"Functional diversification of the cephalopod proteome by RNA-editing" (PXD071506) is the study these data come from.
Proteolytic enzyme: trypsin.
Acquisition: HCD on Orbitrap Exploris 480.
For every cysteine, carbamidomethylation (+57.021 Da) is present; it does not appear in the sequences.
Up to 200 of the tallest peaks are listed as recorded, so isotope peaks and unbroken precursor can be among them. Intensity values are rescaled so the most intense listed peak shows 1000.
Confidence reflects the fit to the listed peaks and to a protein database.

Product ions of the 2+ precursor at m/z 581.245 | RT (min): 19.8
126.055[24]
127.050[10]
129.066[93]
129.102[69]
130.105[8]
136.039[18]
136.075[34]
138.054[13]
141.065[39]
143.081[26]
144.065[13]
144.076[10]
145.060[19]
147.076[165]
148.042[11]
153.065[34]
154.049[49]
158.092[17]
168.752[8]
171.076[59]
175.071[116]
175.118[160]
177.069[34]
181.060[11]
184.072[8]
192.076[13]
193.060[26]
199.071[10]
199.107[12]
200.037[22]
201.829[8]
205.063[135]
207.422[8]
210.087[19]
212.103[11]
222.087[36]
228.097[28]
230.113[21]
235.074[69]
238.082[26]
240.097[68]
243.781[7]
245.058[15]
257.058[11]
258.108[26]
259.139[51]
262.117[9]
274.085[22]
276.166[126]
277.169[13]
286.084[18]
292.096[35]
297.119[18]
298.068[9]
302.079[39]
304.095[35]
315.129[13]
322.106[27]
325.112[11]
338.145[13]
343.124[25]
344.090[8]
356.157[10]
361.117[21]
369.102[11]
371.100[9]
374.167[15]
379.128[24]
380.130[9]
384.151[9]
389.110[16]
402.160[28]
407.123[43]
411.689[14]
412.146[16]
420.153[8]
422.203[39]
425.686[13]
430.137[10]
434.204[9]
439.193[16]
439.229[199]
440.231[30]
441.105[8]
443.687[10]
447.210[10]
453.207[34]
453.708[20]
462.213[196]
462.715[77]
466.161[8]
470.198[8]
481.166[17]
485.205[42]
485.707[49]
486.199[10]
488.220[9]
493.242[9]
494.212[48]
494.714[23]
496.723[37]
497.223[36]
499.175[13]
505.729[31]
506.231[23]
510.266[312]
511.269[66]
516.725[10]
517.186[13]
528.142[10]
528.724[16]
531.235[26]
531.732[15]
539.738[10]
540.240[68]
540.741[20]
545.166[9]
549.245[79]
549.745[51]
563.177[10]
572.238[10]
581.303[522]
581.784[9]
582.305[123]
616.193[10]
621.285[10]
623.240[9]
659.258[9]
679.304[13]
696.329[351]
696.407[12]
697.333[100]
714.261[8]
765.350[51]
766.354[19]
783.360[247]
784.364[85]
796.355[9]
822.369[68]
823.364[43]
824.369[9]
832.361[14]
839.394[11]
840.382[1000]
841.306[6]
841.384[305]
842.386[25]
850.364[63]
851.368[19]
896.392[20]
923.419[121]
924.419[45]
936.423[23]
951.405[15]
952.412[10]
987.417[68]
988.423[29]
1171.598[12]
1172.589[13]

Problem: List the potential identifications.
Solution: SSM[+15.9949]GSN[+0.9840]AAYTR
Chance of being right: 95%

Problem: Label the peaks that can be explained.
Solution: 840.382: y8, 696.329: y6, 510.266: y4, 841.384: y8 isotope, 783.360: y7, 439.229: y3, 462.213: y9-CH4SO 2+, 147.076: a2, 175.118: y1, 205.063: internal-M[+15.9949]G, 276.166: y2, 923.419: y9-CH4SO, 175.071: b2, 697.333: y6 isotope, 784.364: y7 isotope, 549.245: precursor-CH4SO 2+, 462.715: y9-CH4SO 2+ isotope, 235.074: internal-SM[+15.9949], 822.369: y8-H2O, 987.417: y9, 511.269: y4 isotope, 765.350: y7-H2O, 259.139: y2-NH3, 549.745: precursor-CH4SO 2+ isotope, 485.707: y9-H2O 2+ isotope, 494.212: y9 2+, 924.419: y9-CH4SO isotope, 407.123: internal-M[+15.9949]GSN[+0.9840], 485.205: y9-H2O 2+, 422.203: y3-NH3, 292.096: internal-SM[+15.9949]G, 304.095: b3-H2O, 177.069: internal-M[+15.9949]G-CO, 136.075: imm. Y, 440.231: y3 isotope, 988.423: y9 isotope, 402.160: b5-CH4SO, 322.106: b3, 143.081: internal-AA, 258.108: b3-CH4SO, 842.386: y8 2nd isotope, 379.128: b4, 494.714: y9 2+ isotope, 274.085: internal-SM[+15.9949]G-H2O, 361.117: b4-H2O, 766.354: y7-H2O isotope, 145.060: internal-GS, 158.092: y1-NH3, 528.724: y10-H2O 2+, 411.689: y8-H2O 2+, 679.304: y6-NH3, 517.186: b6-CH4SO, 315.129: b4-CH4SO, 277.169: y2 isotope, 572.238: precursor-H2O 2+, 563.177: b6-H2O, 127.050: internal-GS-H2O, 659.258: b8-CH4SO, 380.130: b4 isotope, 493.242: y4-NH3, 466.161: b5

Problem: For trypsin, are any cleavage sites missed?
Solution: No missed sites.

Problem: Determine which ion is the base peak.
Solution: m/z 840.382 is identified as y8, representing the last 8 residues (GSNAAYTR), charge 1+.

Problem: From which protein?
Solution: 60 kDa neurofilament protein (Q01240, Doryteuthis pealeii), residues 53 to 63; the same sequence is also encoded elsewhere (other genes: 2).

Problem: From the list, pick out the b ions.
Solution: b2, b3, b4 and b5.